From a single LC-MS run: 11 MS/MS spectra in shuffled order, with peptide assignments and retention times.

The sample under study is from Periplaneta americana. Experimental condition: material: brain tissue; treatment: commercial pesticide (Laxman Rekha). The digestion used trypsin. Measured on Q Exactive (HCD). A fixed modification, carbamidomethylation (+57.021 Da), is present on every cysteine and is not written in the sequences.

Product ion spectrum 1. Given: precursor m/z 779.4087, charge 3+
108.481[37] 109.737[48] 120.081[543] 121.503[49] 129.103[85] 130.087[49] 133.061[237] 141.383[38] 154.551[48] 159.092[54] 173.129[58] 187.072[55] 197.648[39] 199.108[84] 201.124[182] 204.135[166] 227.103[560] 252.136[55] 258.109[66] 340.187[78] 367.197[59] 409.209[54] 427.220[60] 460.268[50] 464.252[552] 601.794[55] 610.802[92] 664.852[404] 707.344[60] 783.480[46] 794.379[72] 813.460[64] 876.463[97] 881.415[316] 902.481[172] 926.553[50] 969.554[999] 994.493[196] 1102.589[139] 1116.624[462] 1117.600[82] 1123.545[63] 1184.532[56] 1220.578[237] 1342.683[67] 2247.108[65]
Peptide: GVFRPLLADFPELSSGWPYGK (almost certain)
Annotation: 120.081 [immonium F]; 129.103 [a2]; 130.087 [y1-NH3]; 159.092 [immonium W]; 173.129 [int. LS-CO]; 187.072 [int. AD]; 199.108 [int. PE-CO]; 201.124 [int. LS]; 204.135 [y2]; 227.103 [int. PE]; 340.187 [int. PEL]; 367.197 [y3]; 427.220 [int. PELS]; 460.268 [b4]; 464.252 [y4]; 601.794 [y11-H2O^2]; 610.802 [y11^2]; 707.344 [y6]; 783.480 [b7]; 794.379 [y7]; 881.415 [y8]; 969.554 [b9]; 994.493 [y9]; 1116.624 [b10]; 1123.545 [y10]; 1220.578 [y11]
Retention time: 43.8 min

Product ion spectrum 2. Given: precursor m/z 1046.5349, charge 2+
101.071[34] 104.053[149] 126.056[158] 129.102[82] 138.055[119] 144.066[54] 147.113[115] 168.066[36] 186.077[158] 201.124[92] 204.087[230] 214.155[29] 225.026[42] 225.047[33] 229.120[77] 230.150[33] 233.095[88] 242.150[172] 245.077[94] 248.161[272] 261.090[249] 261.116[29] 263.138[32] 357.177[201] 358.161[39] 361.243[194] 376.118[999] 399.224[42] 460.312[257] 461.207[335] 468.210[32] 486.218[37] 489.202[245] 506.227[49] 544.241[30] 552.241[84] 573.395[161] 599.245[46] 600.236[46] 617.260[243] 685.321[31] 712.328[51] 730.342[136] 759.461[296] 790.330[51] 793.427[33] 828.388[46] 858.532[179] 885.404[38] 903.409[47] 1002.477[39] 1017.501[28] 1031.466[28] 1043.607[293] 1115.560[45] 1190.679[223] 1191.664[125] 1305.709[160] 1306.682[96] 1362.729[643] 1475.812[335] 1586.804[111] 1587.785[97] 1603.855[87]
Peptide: MEDIQLGDFGQVGEIVITK (almost certain)
Annotation: 101.071 [immonium Q]; 104.053 [immonium M]; 129.102 [y1-H2O]; 147.113 [y1]; 201.124 [int. DI-CO]; 214.155 [int. IQ-CO]; 229.120 [int. DI]; 230.150 [y2-H2O]; 233.095 [a2]; 242.150 [int. IQ]; 245.077 [int. ED]; 248.161 [y2]; 261.090 [b2]; 357.177 [int. DIQ]; 358.161 [int. EDI]; 361.243 [y3]; 376.118 [b3]; 399.224 [int. VGEI]; 460.312 [y4]; 461.207 [a4]; 486.218 [int. EDIQ]; 489.202 [b4]; 573.395 [y5]; 599.245 [b5-H2O]; 600.236 [b5-NH3]; 617.260 [b5]; 712.328 [b6-H2O]; 730.342 [b6]; 759.461 [y7]; 793.427 [y15-H2O^2]; 858.532 [y8]; 1043.607 [y10]; 1190.679 [y11]; 1305.709 [y12]; 1362.729 [y13]; 1475.812 [y14]; 1603.855 [y15]
Retention time: 43.1 min

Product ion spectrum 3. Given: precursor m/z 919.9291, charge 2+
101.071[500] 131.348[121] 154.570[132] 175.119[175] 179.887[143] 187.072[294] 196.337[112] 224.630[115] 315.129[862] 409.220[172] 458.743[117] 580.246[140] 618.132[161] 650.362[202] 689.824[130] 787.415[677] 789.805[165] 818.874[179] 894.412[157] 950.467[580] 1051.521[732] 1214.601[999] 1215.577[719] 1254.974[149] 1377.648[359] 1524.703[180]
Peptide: GEQFYYTYHQIYAR (almost certain)
Annotation: 101.071 [immonium Q]; 175.119 [y1]; 187.072 [b2]; 315.129 [b3]; 409.220 [y3]; 650.362 [y5]; 787.415 [y6]; 950.467 [y7]; 1051.521 [y8]; 1214.601 [y9]; 1377.648 [y10]; 1524.703 [y11]
Retention time: 29.0 min

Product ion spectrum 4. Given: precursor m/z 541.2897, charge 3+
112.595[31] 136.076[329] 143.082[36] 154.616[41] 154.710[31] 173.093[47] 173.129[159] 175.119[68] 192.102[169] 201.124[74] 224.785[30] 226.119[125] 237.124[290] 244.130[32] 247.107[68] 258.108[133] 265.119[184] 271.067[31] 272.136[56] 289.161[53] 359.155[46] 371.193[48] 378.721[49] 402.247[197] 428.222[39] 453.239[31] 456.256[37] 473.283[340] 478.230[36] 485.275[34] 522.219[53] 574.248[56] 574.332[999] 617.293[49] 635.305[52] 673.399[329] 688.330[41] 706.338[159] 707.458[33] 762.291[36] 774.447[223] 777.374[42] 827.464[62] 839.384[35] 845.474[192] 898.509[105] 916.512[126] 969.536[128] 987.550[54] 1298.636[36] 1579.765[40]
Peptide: YTAADIAAATVTALNR (almost certain)
Annotation: 136.076 [immonium Y]; 143.082 [int. AA]; 173.093 [int. TA]; 173.129 [int. TV-CO]; 175.119 [y1]; 201.124 [int. TV]; 226.119 [int. TAA-H2O]; 237.124 [a2]; 244.130 [int. TAA]; 247.107 [b2-H2O]; 258.108 [int. AAD]; 265.119 [b2]; 272.136 [y2-NH3]; 289.161 [y2]; 359.155 [int. TAAD]; 371.193 [int. AADI]; 378.721 [y7-H2O^2]; 402.247 [y3]; 456.256 [y4-NH3]; 473.283 [y4]; 485.275 [y10-H2O^2]; 522.219 [b5]; 574.332 [y5]; 617.293 [b6-H2O]; 635.305 [b6]; 673.399 [y6]; 688.330 [b7-H2O]; 706.338 [b7]; 774.447 [y7]; 777.374 [b8]; 827.464 [y8-H2O]; 845.474 [y8]; 898.509 [y9-H2O]; 916.512 [y9]; 969.536 [y10-H2O]; 987.550 [y10]
Retention time: 42.2 min

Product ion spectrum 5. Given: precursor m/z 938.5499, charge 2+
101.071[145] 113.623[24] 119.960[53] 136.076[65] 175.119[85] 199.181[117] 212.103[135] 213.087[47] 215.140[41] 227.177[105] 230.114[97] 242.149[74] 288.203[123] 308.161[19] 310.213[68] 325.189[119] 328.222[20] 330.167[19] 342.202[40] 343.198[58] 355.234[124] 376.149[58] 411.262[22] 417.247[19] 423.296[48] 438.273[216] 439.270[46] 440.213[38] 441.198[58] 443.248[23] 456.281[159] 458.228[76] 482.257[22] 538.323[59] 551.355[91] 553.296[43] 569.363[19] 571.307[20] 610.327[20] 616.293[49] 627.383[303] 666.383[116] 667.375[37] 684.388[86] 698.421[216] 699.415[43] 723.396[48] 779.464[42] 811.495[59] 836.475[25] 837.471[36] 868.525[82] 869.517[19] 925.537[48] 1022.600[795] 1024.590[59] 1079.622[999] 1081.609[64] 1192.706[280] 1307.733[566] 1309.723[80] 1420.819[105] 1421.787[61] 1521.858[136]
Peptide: LLQTIDLGPGGIAPLEIR (almost certain)
Annotation: 101.071 [immonium Q]; 175.119 [y1]; 199.181 [a2]; 212.103 [int. GPG]; 215.140 [int. TI]; 227.177 [b2]; 230.114 [int. QT]; 242.149 [int. LQ]; 288.203 [y2]; 325.189 [int. LGPG]; 330.167 [int. TID]; 342.202 [int. IDL]; 343.198 [int. LQT]; 355.234 [b3]; 417.247 [y3]; 438.273 [b4-H2O]; 443.248 [int. TIDL]; 456.281 [b4]; 458.228 [int. QTID]; 551.355 [b5-H2O]; 569.363 [b5]; 627.383 [y5]; 666.383 [b6-H2O]; 684.388 [b6]; 698.421 [y6]; 779.464 [b7-H2O]; 837.471 [b8-NH3]; 868.525 [y8]; 1022.600 [y10]; 1079.622 [y11]; 1192.706 [y12]; 1307.733 [y13]; 1420.819 [y14]; 1521.858 [y15]
Retention time: 43.0 min

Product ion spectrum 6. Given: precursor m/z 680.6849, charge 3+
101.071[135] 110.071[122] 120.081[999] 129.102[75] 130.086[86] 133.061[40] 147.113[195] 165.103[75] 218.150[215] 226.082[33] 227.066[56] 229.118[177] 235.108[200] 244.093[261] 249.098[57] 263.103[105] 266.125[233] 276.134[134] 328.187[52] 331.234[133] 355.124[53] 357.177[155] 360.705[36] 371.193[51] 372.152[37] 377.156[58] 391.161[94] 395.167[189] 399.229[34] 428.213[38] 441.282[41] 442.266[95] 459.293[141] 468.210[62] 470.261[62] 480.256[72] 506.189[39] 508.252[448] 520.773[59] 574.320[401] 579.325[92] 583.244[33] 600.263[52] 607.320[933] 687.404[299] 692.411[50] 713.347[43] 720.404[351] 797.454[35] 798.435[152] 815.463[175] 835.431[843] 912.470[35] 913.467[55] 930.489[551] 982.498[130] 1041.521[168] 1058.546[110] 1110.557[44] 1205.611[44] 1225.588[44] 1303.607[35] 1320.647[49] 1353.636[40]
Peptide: HQEIVIDFQDQIDQLAK (almost certain)
Annotation: 101.071 [immonium Q]; 110.071 [immonium H]; 120.081 [immonium F]; 129.102 [y1-H2O]; 130.086 [y1-NH3]; 147.113 [y1]; 218.150 [y2]; 229.118 [int. ID]; 235.108 [int. DF-CO]; 244.093 [int. QD]; 249.098 [b2-NH3]; 263.103 [int. DF]; 266.125 [b2]; 276.134 [int. FQ]; 328.187 [int. VID]; 331.234 [y3]; 357.177 [int. DQI]; 360.705 [b6^2]; 371.193 [int. QEI]; 372.152 [int. QDQ]; 377.156 [b3-H2O]; 391.161 [int. DFQ]; 395.167 [b3]; 399.229 [y7-H2O^2]; 428.213 [int. DQLA]; 441.282 [y4-H2O]; 442.266 [y4-NH3]; 459.293 [y4]; 470.261 [int. QEIV]; 480.256 [a4]; 506.189 [int. DFQD]; 508.252 [b4]; 520.773 [y9-H2O^2]; 574.320 [y5]; 579.325 [a5]; 607.320 [b5]; 687.404 [y6]; 692.411 [a6]; 720.404 [b6]; 797.454 [y7-H2O]; 798.435 [y7-NH3]; 815.463 [y7]; 835.431 [b7]; 912.470 [y8-H2O]; 913.467 [y8-NH3]; 930.489 [y8]; 982.498 [b8]; 1041.521 [y9-NH3]; 1058.546 [y9]; 1110.557 [b9]; 1205.611 [y10]; 1225.588 [b10]; 1303.607 [y11-NH3]; 1320.647 [y11]; 1353.636 [b11]
Retention time: 40.6 min

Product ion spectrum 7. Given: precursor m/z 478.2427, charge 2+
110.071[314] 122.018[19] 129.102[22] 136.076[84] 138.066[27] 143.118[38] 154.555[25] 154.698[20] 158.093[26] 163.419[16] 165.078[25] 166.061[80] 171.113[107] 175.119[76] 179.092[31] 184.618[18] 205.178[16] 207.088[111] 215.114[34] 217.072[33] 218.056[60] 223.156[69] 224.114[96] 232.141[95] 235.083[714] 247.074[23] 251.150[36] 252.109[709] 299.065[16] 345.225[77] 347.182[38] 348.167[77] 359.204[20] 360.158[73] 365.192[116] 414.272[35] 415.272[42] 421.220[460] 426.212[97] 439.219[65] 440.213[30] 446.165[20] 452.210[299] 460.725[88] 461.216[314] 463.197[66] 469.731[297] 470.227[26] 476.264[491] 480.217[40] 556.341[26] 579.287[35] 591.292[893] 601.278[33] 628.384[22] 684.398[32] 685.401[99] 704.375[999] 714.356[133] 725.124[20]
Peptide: NHLDMIGR (almost certain)
Annotation: 110.071 [immonium H]; 143.118 [int. IG-CO]; 158.093 [y1-NH3]; 171.113 [int. IG]; 175.119 [y1]; 215.114 [y2-NH3]; 223.156 [int. HL-CO]; 224.114 [a2]; 232.141 [y2]; 235.083 [b2-NH3]; 247.074 [int. DM]; 251.150 [int. HL]; 252.109 [b2]; 345.225 [y3]; 347.182 [b3-H2O]; 348.167 [b3-NH3]; 360.158 [int. LDM]; 365.192 [b3]; 421.220 [y7^2]; 463.197 [b4-NH3]; 469.731 [parent-NH3^2]; 476.264 [y4]; 480.217 [b4]; 591.292 [y5]; 704.375 [y6]
Retention time: 17.4 min

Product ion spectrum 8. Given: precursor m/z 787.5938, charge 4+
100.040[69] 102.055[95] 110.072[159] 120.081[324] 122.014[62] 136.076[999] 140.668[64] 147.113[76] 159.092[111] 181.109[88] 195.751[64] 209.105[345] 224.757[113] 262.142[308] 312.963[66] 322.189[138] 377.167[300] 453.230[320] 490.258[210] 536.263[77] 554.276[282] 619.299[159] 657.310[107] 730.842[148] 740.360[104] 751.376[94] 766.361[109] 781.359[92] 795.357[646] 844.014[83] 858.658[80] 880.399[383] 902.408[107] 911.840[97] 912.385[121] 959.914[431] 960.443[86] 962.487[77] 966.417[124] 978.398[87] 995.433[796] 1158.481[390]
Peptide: HALMTWGDKFSGEEVDDAYDNFEIDDK (almost certain)
Annotation: 102.055 [immonium E]; 110.072 [immonium H]; 120.081 [immonium F]; 136.076 [immonium Y]; 147.113 [y1]; 159.092 [immonium W]; 181.109 [a2]; 209.105 [b2]; 262.142 [y2]; 322.189 [b3]; 377.167 [y3]; 453.230 [b4]; 490.258 [y4]; 536.263 [b5-H2O]; 554.276 [b5]; 619.299 [y5]; 657.310 [b12-H2O^2]; 730.842 [b13^2]; 740.360 [b6]; 766.361 [y6]; 795.357 [b14^2]; 880.399 [y7]; 902.408 [b16^2]; 959.914 [b17^2]; 978.398 [y8-NH3]; 995.433 [y8]; 1158.481 [y9]
Retention time: 39.7 min

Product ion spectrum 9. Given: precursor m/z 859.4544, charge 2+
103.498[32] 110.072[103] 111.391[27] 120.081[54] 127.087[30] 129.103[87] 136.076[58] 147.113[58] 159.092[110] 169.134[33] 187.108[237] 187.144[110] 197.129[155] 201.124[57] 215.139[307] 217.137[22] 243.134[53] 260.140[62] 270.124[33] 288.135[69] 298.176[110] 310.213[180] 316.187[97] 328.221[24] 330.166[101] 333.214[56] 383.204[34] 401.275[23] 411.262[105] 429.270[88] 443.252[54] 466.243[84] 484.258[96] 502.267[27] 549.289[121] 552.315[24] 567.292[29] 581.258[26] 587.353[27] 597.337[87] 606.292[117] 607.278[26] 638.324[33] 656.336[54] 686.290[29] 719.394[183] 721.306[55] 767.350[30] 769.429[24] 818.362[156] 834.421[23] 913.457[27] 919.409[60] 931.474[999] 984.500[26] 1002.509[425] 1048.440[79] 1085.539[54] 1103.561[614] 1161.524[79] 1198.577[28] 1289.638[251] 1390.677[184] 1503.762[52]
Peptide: ITLTWTAPDGLSESVK (almost certain)
Annotation: 129.103 [y1-H2O]; 147.113 [y1]; 159.092 [immonium W]; 187.108 [int. SV]; 187.144 [a2]; 197.129 [b2-H2O]; 201.124 [int. LS]; 215.139 [b2]; 260.140 [int. TW-CO]; 270.124 [int. TW-H2O]; 288.135 [int. TW]; 310.213 [b3-H2O]; 316.187 [y3-NH3]; 328.221 [b3]; 330.166 [int. LSE]; 333.214 [y3]; 401.275 [a4]; 411.262 [b4-H2O]; 429.270 [b4]; 466.243 [y9^2]; 502.267 [int. TLTW]; 549.289 [y5]; 597.337 [b5-H2O]; 719.394 [y7]; 769.429 [b7-H2O]; 834.421 [y8]; 913.457 [y9-H2O]; 931.474 [y9]; 984.500 [y10-H2O]; 1002.509 [y10]; 1085.539 [y11-H2O]; 1103.561 [y11]; 1289.638 [y12]; 1390.677 [y13]; 1503.762 [y14]
Retention time: 40.4 min

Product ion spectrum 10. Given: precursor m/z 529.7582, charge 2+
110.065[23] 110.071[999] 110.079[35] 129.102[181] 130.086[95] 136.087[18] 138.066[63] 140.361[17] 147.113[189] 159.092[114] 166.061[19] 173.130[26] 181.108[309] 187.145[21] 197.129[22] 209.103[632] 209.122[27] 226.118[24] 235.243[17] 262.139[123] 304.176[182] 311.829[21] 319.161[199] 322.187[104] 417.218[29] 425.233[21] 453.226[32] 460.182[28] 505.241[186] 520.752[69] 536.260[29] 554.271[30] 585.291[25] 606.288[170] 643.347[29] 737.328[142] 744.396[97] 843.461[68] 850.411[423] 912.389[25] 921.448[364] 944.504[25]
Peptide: HALMTWGDK (almost certain)
Annotation: 110.071 [immonium H]; 129.102 [y1-H2O]; 130.086 [y1-NH3]; 147.113 [y1]; 159.092 [immonium W]; 181.108 [a2]; 209.103 [b2]; 262.139 [y2]; 304.176 [b3-H2O]; 319.161 [y3]; 322.187 [b3]; 417.218 [int. ALMT]; 425.233 [a4]; 453.226 [b4]; 460.182 [int. TWGD]; 505.241 [y4]; 520.752 [parent-H2O^2]; 536.260 [b5-H2O]; 554.271 [b5]; 606.288 [y5]; 737.328 [y6]; 850.411 [y7]; 921.448 [y8]
Retention time: 19.6 min

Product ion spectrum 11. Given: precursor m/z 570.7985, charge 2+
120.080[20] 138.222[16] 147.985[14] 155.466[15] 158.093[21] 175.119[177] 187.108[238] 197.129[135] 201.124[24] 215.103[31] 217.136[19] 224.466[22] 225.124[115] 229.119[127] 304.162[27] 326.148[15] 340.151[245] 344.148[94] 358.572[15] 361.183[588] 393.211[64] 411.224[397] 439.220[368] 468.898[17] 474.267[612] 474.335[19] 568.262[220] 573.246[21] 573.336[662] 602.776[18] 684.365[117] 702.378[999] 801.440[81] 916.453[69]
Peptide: [-17.0265]-QIDVEVIGER (almost certain)
Annotation: 158.093 [y1-NH3]; 175.119 [y1]; 187.108 [int. DV-CO]; 197.129 [a2]; 201.124 [int. ID-CO]; 215.103 [int. DV]; 225.124 [b2]; 229.119 [int. ID]; 304.162 [y2]; 340.151 [b3]; 344.148 [int. DVE]; 361.183 [y3]; 411.224 [a4]; 439.220 [b4]; 474.267 [y4]; 568.262 [b5]; 573.336 [y5]; 684.365 [y6-H2O]; 702.378 [y6]; 801.440 [y7]
Retention time: 41.6 min